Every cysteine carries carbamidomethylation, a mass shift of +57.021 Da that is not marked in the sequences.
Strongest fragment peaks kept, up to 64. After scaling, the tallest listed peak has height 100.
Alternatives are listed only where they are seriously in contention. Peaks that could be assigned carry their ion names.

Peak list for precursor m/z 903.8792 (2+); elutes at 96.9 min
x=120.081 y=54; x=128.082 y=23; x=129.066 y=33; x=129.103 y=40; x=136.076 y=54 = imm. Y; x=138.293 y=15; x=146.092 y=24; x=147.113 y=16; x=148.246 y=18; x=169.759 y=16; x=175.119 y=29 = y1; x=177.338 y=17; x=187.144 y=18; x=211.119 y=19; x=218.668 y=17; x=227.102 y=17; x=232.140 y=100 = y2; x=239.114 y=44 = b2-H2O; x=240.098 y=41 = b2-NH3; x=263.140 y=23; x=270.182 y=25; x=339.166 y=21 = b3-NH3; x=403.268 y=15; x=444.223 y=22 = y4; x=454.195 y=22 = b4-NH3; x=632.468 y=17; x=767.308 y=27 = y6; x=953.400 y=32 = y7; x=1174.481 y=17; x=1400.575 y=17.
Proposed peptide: QQVDYGYWYCPDGR 0.90
PTMs: only the fixed ones
Theoretical neutral mass: 1805.7468 Da
Precursor mass error: -1.6 ppm
Matched intensity: 47%
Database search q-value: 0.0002
Protein match: Elongation factor P hydroxylase (PMI1800, B4EZG7)
Location: 72-85
Taxon: Proteus mirabilis
Precursor neutral mass: 1805.744 Da

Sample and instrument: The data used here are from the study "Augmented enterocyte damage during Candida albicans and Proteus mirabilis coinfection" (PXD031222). Species in the dataset: Candida albicans and Proteus mirabilis HI4320. Protein digestion was performed with trypsin. Analysis was carried out on Q Exactive HF.